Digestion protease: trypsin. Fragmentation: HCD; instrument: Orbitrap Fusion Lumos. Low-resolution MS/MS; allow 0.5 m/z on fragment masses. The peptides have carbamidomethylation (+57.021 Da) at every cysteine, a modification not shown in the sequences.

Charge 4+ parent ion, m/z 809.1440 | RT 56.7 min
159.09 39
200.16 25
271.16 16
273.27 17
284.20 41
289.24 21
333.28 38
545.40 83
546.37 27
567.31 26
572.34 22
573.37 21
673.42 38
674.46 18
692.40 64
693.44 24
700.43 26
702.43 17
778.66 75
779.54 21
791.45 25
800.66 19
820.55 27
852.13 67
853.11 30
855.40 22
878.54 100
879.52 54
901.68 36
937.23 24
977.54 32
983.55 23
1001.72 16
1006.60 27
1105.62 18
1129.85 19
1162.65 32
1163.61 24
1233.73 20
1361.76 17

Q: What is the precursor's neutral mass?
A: The calculation (m/z − 1.00728) × 4 returns 3232.547 Da.

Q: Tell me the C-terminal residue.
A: R, arginine.

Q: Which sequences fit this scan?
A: KCKPADPADPTSSEAFVAQAGQVWFPDSAR
Match probability: 0.99

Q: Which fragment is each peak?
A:
| m/z | ion |
|---|---|
| 333.28 | y3 |
| 545.40 | y5 |
| 273.27 | y5++ |
| 692.40 | y6 |
| 878.54 | y7 |
| 977.54 | y8 |
| 1105.62 | y9 |
| 1162.65 | y10 |
| 1233.73 | y11 |
| 1361.76 | y12 |
| 289.24 | b2 |
| 700.43 | b6 |
| 778.66 | b15++ |
| 852.13 | b16++ |
| 901.68 | b17++ |
| 937.23 | b18++ |
| 271.16 | b2-H2O |
| 567.31 | b5-H2O |
| 983.55 | b9 or y18++ |
| 159.09 | immonium W |
| 546.37 | y5 isotope |
| 693.44 | y6 isotope |
| 879.52 | y7 isotope |

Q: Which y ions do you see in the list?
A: y3, y5, y6, y7, y8, y9, y10, y11 and y12.

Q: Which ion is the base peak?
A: The peak at m/z 878.54 is the ion y7, which here means the last 7 residues (WFPDSAR), charge 1+.